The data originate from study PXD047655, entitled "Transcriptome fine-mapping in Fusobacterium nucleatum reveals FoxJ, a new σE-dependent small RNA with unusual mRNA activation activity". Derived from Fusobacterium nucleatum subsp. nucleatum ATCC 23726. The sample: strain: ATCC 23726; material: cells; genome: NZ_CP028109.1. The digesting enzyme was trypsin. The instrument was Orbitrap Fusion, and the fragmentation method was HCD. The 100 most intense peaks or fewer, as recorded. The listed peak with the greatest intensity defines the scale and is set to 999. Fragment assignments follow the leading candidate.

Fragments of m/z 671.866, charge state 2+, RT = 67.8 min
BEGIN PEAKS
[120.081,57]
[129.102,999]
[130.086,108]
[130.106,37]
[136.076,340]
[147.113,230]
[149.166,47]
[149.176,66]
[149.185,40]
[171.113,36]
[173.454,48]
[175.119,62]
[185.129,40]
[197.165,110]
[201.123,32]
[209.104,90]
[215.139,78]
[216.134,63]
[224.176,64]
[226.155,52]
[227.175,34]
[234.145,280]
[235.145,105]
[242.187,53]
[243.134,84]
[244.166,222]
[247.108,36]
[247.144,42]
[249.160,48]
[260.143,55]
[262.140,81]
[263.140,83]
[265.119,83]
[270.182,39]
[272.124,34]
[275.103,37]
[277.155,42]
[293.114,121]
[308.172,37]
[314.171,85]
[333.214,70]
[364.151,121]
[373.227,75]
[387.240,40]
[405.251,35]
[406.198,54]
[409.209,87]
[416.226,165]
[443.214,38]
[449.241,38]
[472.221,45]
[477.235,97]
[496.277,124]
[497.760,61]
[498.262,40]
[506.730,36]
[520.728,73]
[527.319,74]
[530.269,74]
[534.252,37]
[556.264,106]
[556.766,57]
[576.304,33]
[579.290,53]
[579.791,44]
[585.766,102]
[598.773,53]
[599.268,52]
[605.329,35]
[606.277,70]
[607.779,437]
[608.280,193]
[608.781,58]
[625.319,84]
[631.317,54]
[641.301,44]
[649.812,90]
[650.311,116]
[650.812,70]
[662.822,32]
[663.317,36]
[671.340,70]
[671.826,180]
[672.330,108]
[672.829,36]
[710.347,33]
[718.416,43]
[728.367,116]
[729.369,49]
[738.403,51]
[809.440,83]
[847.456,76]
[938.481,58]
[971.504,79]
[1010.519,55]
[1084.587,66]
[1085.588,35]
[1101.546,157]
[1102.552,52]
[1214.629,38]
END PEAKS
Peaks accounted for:
y1: 147.113
y2: 234.145
y3: 333.214
y4: 496.277
y5: 625.319
y6: 738.403
y7: 809.440
y8: 938.481
y9: 1101.546
y10: 1214.629
b2: 242.187
b3: 405.251
b5: 605.329
b6: 718.416
b7: 847.456
b8: 1010.519
y1-18: 129.102
y1-17: 130.086
y2-18: 216.134
b2-18: 224.176
b3-18: 387.240
internal-EAI: 314.171
internal-YEA: 364.151
internal-LYE: 406.198
internal-EAIE: 443.214
internal-LYEA: 477.235
imm(Y): 136.076
y1-18 13C: 130.106
y9 13C: 1102.552
Putative peptide: KLYEAIEYVSK (0.99)
Modifications: none
Formula: C63H99N13O19
Calculated monoisotopic mass: 1341.7180 Da
Matched intensity: 41%
Bond coverage: 10 of 10
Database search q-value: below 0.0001
Species: Fusobacterium nucleatum
Observed mass: 1341.717 Da
Order taken from the database: none